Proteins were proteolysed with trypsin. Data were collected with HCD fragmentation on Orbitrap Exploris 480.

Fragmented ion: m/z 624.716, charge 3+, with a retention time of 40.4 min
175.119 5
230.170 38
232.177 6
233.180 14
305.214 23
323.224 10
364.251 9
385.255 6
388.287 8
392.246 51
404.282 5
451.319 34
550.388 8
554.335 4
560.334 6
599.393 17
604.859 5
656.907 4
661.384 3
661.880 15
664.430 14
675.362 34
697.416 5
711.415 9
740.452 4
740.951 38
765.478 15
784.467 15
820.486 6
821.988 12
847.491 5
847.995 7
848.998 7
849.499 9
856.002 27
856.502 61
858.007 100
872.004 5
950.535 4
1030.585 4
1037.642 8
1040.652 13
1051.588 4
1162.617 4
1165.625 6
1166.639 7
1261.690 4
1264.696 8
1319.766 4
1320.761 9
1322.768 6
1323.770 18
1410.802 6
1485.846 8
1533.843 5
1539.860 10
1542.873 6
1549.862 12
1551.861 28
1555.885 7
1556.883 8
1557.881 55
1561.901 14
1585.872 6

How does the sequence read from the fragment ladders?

The neutral mass of the precursor (m/z 624.716, 3+) is 1871.126 Da.

From the C-terminus, the y series, with water plus one proton (19.018) as its origin:
y1 451.319: +432.301 = K(+304.21)
y2 550.388: +99.069 = V
y3 664.430: +114.042 = N
y4 765.478: +101.048 = T
From the last y ion to the whole peptide (MH+): 1106.66 = a gap, left open

b series, N-terminal residue first, counted from a proton (1.007):
b1 392.246: +391.239 = S with the terminal +304.21
b3 560.334: +168.088 = a gap consistent with A + P
b4 675.362: +115.028 = D

Given the precursor mass, the b ion at 675.362 and the y ion at 765.478 break bonds that are 432.30 apart: K(+304.21)

Partial sequence: [TMTpro]-S[168.088 Da]DK[TMTpro]TNVK[TMTpro].

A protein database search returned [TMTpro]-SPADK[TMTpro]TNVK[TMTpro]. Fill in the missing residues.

The gap of 168.088 is PA, calculated 168.090.
Whole peptide: calculated 1871.130 Da, measured 1871.126.

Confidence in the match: 0.99
Ion assignments: 451.319 -> y1 | 550.388 -> y2 | 664.430 -> y3 | 765.478 -> y4 | 599.393 -> y5^2 | 656.907 -> y6^2 | 740.951 -> y8^2 | 392.246 -> b1 | 560.334 -> b3 | 675.362 -> b4 | 554.335 -> b5^2 | 604.859 -> b6^2 | 661.880 -> b7^2 | 711.415 -> b8^2 | 364.251 -> a1 | 305.214 -> cleaved tag